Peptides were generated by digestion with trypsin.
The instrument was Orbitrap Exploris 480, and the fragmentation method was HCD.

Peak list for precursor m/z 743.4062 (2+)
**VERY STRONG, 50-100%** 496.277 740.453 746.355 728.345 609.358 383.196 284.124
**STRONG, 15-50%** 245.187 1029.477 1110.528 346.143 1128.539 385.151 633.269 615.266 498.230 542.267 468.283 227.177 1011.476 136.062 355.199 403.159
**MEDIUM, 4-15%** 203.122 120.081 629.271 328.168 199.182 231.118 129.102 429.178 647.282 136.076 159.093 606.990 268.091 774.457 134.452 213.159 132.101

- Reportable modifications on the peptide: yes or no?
  No modification to report.

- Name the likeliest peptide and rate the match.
  MVDWTIPGEVLIL, probability 99%

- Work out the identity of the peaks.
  {"132.10": "y1", "245.19": "y2", "740.45": "y7", "231.12": "b2", "346.14": "b3", "633.27": "b5", "746.36": "b6", "1029.48": "b9", "1128.54": "b10", "227.18": "y2-H2O", "615.27": "b5-H2O", "728.35": "b6-H2O", "1110.53": "b10-H2O", "203.12": "a2", "213.16": "int(VL)", "284.12": "int(PGE)", "383.20": "int(PGEV)", "385.15": "int(DWT-H2O)", "403.16": "int(DWT)", "496.28": "int(PGEVL)", "609.36": "int(PGEVLI)", "159.09": "imm(W)"}

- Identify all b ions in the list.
  b2, b3, b5, b6, b9 and b10.

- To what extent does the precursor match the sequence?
  The expected m/z is 743.4047, making the error +2.0 ppm.

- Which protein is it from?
  CO-methylating acetyl-CoA synthase (SAMN02745218_03007, A0A1M5E8H3, Desulfofundulus australicus), residues 120 to 132 (other genes whose proteins hold it: 2).

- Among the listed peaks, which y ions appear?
  y1, y2 and y7.